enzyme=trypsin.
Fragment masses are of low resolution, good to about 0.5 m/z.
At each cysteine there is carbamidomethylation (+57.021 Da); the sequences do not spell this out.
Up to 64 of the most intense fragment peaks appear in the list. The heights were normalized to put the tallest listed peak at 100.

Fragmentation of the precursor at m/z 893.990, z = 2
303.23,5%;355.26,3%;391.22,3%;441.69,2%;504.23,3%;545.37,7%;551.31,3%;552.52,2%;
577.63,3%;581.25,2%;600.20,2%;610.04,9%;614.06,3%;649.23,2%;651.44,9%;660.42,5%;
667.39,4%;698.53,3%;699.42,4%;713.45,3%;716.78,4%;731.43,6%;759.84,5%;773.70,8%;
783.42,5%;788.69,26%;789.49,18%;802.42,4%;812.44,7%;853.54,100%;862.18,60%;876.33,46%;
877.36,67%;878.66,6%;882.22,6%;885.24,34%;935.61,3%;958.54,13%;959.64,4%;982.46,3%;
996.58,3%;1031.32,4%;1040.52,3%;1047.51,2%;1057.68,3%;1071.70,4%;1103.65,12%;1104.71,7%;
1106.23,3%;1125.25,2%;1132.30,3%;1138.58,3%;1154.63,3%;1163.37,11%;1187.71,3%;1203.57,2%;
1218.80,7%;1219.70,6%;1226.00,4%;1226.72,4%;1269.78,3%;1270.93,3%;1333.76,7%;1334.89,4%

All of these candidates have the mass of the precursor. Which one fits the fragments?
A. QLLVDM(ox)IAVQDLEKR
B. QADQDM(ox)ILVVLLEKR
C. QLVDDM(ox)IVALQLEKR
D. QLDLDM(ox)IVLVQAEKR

It is A, QLLVDM(ox)IAVQDLEKR. For the b and y ions, the match counts are 13 for A, 2 for B, 3 for C and 3 for D.

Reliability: 0.99
Peak labels:
- y2, 303.23
- b3, 355.26
- y4, 545.37
- b5-H2O, 551.31
- y10++, 610.04
- y5, 660.42
- y11++, 667.39
- b6-H2O, 698.53
- b6-NH3, 699.42
- y6, 788.69
- b7-NH3, 812.44
- precursor-H2O++, 885.24
- y8, 958.54
- y8 13C, 959.64
- y9, 1071.70
- y10, 1218.80
- y10 13C, 1219.70
- y11, 1333.76
- y11 13C, 1334.89